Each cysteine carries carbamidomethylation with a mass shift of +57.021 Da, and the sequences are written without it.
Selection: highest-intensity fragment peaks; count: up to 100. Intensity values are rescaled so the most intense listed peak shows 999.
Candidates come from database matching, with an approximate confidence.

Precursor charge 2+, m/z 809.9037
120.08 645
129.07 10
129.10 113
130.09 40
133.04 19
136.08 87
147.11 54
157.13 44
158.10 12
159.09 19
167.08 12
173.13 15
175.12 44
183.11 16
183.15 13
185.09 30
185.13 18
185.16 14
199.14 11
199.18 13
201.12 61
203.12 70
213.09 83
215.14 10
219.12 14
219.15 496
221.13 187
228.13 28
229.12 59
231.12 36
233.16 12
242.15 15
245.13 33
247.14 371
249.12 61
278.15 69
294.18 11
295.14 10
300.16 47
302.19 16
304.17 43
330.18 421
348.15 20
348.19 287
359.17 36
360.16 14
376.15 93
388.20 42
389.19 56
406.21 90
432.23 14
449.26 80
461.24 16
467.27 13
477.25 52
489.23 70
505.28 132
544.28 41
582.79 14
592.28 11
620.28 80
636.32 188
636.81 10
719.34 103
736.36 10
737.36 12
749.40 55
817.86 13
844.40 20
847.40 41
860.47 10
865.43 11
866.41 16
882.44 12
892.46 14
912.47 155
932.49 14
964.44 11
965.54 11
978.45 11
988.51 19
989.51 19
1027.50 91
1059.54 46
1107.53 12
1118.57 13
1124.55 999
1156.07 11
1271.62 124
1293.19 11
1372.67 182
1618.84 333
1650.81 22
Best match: FVTFPDYLMVQMK (99%)
Chemical formula: C77H115N15O19S2
Calculated monoisotopic mass: 1617.7935 Da
Bond coverage: 11 of 12
Measured neutral mass: 1617.793 Da
Residues whose order the peaks leave open: F1-V2
Peak labels:
ion	m/z
y9+	1124.55
imm(F)	120.08
a2+	219.15
b3-H2O+	330.18
b2+	247.14
b3+	348.19
y5+	636.32
internal TF-CO	221.13
y11+	1372.67
y7+	912.47
y4+	505.28
y10+	1271.62
y1-H2O+	129.10
internal PDYLMV	719.34
internal PDY	376.15
y8+	1027.50
y3+	406.21
imm(Y)	136.08
internal PD	213.09
internal PDYLM	620.28
internal MV-CO	203.12
internal PDYL	489.23
y2+	278.15
internal VT	201.12
internal TF	249.12
y3-NH3+	389.19
y6+	749.40
y1+	147.11
b4-H2O+	477.25
y3-H2O+	388.20
y1-NH3+	130.09
internal MV	231.12
internal MVQ	359.17
internal FP	245.13
internal PD-CO	185.09
internal VQ	228.13
internal VT-H2O	183.11
internal VT-CO	173.13
internal FPD	360.16
y9-NH3+	1107.53

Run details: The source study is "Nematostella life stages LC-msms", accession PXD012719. Derived from Nematostella vectensis. Enzymatic digestion was performed using trypsin. Note that the instrument was Q Exactive. Processing: isotope clusters collapsed and converted to charge 1; other peaks left as measured.